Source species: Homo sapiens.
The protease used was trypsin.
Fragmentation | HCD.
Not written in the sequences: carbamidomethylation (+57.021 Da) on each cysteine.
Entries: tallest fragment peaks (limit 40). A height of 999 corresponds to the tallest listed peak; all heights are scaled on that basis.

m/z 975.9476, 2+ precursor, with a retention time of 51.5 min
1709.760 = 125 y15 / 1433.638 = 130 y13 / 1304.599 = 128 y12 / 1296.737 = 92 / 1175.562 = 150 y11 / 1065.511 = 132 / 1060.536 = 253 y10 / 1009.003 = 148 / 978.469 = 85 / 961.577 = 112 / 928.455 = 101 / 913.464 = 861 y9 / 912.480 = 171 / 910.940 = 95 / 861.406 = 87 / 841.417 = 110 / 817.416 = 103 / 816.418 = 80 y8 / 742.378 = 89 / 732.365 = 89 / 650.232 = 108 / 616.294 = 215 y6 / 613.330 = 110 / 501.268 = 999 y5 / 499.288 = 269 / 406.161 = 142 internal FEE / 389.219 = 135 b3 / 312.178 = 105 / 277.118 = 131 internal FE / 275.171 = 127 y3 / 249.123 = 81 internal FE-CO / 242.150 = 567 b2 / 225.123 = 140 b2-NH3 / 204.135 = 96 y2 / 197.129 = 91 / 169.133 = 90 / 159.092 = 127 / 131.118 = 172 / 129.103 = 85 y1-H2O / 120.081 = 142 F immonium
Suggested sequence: LQFEEEDFPSLN(deam)PEAGK (99%)
Calculated monoisotopic mass: 1949.8895 Da; Precursor mass error: -4.5 ppm; Cleavages seen: 12 of 16; Organism: Homo sapiens; Precursor neutral mass: 1949.881 Da; Order taken from the database: L1-Q2, S10-L11, P13-E14, G16-K17